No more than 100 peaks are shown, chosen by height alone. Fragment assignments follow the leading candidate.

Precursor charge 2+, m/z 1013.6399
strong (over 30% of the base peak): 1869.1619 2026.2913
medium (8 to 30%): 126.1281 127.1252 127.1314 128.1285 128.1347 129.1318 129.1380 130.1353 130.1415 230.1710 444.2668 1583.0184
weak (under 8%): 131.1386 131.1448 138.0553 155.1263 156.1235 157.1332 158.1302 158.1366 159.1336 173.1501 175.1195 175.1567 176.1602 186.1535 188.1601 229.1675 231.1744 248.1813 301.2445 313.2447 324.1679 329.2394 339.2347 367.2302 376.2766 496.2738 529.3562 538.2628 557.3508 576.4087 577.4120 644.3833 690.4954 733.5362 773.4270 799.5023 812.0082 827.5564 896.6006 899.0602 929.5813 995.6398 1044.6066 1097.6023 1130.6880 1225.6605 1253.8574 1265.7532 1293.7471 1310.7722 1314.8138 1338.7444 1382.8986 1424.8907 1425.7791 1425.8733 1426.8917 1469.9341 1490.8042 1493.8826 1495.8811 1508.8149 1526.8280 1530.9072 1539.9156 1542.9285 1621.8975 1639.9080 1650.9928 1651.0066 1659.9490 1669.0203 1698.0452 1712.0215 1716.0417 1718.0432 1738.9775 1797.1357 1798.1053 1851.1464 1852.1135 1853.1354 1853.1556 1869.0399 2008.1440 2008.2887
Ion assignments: reporter ion at 126.13; reporter ion at 127.13; reporter ion at 127.13; reporter ion at 128.13; reporter ion at 128.13; reporter ion at 129.13; reporter ion at 129.14; reporter ion at 130.14; reporter ion at 130.14; reporter ion at 131.14; reporter ion at 131.14; cleaved tag at 230.17; cleaved tag+i at 231.17; a1 at 301.24; b1 at 329.24; y1 at 376.28; b2 at 444.27; a3 at 529.36; b3 at 557.35; b4 at 644.38; y2 at 733.54; b5 at 773.43; y3 at 896.60; b6 at 1130.69; y4 at 1253.86; a7 at 1265.75; b7 at 1293.75; y5 at 1382.90; y6 at 1469.93; y7 at 1583.02; b8 at 1651.01; y8 at 1698.05
Peptide call: (tmt)-VDLSEK(tmt)YK(tmt)K(tmt), very high
PTMs: a TMT 6/10/11-plex tag on the N-terminus, a TMT 6/10/11-plex tag on K6, a TMT 6/10/11-plex tag on K8 and a TMT 6/10/11-plex tag on K9
Chemical formula: C82[13C]16H164N16[15N]4O24
Share of listed intensity explained: 54%
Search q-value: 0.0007
Protein match: Matrin-3 (MATR3, P43243)
Organism: Homo sapiens

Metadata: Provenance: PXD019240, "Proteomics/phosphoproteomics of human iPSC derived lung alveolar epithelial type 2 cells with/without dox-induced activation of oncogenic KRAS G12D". Species of origin: Homo sapiens. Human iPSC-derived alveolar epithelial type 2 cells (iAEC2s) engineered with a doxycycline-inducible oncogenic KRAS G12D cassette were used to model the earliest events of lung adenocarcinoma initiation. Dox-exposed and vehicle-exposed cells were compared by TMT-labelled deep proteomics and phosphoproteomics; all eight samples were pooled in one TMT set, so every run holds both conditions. Sample conditions: strain: iPSC line with NKX2-1 GFP and SFTPC tdTomato reporters; material: iPSC-derived alveolar epithelial type 2 cells; genotype: doxycycline-inducible KRAS G12D in AAVS1; extract: whole proteome; tmt mix: doxycycline vs vehicle. Digestion of the proteins employed trypsin. Data acquired on Q Exactive HF-X. Where isotope peaks gave a fragment's charge, it was converted to its singly charged m/z.